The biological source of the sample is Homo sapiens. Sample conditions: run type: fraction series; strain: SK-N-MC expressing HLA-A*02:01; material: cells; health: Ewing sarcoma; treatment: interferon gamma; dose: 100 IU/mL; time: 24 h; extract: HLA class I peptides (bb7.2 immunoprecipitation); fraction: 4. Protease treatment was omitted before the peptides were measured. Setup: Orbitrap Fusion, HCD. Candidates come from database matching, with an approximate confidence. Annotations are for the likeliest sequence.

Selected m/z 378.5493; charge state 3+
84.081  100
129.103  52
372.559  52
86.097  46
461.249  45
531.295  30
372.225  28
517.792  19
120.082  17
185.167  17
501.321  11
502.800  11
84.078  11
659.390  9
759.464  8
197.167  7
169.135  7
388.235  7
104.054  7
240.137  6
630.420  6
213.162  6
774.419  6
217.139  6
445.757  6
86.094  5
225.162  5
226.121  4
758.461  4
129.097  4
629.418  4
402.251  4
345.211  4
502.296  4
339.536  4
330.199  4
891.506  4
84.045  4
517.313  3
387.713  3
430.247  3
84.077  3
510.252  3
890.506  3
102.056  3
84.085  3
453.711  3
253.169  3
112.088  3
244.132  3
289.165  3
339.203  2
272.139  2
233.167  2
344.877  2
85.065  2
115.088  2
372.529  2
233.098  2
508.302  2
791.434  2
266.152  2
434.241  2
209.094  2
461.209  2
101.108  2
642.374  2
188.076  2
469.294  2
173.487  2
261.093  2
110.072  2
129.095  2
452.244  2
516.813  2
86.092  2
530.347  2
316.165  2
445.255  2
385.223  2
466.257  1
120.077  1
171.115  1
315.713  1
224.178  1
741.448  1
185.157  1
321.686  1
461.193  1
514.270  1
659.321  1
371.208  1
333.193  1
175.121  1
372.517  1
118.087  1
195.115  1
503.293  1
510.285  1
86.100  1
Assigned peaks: K-NH3 immonium at 84.081, L/I immonium at 86.097, y8²⁺ at 461.249, y5 at 531.295, y9²⁺ at 517.792, F immonium at 120.082, a2 at 185.167, y6 at 659.390, b2 at 213.162, y7 at 774.419, y6²⁺ at 330.199, y7²⁺ at 387.713, y1-H2O at 102.056, R-NH3 immonium at 112.088, y5²⁺ at 266.152, y4 at 434.241, K immonium at 101.108, y8-H2O²⁺ at 452.244, y3-NH3 at 316.165, y6-NH3²⁺ at 321.686, y5-NH3 at 514.270, y3 at 333.193
Leading candidate: VLFDKPTRGT, confident, 99%
Formula: C51H84N14O15
Monoisotopic mass: 1132.6241 Da
Error: +1.8 ppm
Matched intensity: 46%
Backbone bonds with an ion: 7 of 9
Stretches of unproven order: R8-T10
Probable co-eluting peptide: KIMEKIRNV, 3+, precursor 377.56. Ions: y1 at 118.087, y3 at 388.235, y4 at 501.321, y5 at 629.418, y6 at 758.461